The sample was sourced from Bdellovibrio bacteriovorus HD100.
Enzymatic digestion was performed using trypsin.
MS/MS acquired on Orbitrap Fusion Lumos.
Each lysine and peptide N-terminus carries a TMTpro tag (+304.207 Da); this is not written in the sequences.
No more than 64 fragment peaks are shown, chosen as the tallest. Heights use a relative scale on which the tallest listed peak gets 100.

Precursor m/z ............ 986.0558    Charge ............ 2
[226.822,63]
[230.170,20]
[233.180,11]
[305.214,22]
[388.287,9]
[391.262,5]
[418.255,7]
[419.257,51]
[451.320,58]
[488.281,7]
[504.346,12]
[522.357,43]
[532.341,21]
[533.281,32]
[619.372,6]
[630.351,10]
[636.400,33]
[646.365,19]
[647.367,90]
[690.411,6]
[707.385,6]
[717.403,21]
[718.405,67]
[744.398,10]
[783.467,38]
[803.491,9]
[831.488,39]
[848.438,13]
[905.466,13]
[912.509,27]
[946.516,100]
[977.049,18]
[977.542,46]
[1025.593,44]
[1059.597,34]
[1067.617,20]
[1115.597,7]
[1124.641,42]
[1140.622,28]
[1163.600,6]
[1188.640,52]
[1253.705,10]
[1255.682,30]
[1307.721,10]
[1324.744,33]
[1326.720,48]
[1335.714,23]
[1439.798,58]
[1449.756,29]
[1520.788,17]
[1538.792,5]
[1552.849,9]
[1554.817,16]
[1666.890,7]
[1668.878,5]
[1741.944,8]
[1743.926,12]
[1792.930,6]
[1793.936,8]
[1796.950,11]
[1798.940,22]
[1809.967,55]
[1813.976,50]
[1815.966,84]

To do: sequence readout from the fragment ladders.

The precursor m/z of 986.0558 at charge 2+ translates to a neutral mass of 1970.097 Da.

y ions in order from the C-terminus, measured from water plus a proton (19.018):
y1 451.320: +432.302 = K(+304.21)
y2 522.357: +71.037 = A
y3 636.400: +114.043 = N
y4 783.467: +147.067 = F
y5 912.509: +129.042 = E
y6 1025.593: +113.084 = L/I
y7 1140.622: +115.029 = D
y8 1253.705: +113.083 = L/I
y9 1324.744: +71.039 = A
y11 1552.849: +228.105 = tentatively D + L/I, or E + V, or M + P, or N + N, order unknown
Spacing between the final y ion and MH+: 418.26 = N with the terminal +304.21

b ladder from the N-terminus, baseline proton = 1.007:
b1 419.257: +418.250 = N with the terminal +304.21
b2 532.341: +113.084 = L/I
b3 647.367: +115.026 = D
b4 718.405: +71.038 = A
b5 831.488: +113.083 = L/I
b6 946.516: +115.028 = D
b7 1059.597: +113.081 = L/I
b8 1188.640: +129.043 = E
b9 1335.714: +147.074 = F
b10 1449.756: +114.042 = N
b11 1520.788: +71.032 = A
The last b ion falls 432.31 short of MH+ minus water, which corresponds to K(+304.21)

Sequence matched: NLDALDLEFNAK (theoretical mass 1970.097 Da). The steps do not tell L from I, so the letters chosen there are not shown by the ladders.

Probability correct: 99%
Annotation:
946.516 → b6
647.367 → b3
718.405 → b4
451.320 → y1
1188.640 → b8
419.257 → b1
977.542 → prec-NH3²⁺
1025.593 → y6
522.357 → y2
831.488 → b5
783.467 → y4
1059.597 → b7
1324.744 → y9
636.400 → y3
1449.756 → b10
1140.622 → y7
912.509 → y5
1335.714 → b9
305.214 → whole tag
532.341 → b2
977.049 → prec-H2O²⁺
1520.788 → b11
504.346 → a2
1253.705 → y8
1307.721 → y9-NH3
803.491 → a5
1552.849 → y11
619.372 → a3
690.411 → a4
391.262 → a1
Probably co-isolated: NDIAMGPLINAAALER (2+, m/z 987.04): y4 488.281, y7 744.398, y10 1067.617, y11 1124.641, y12 1255.682, y13 1326.720, y14 1439.798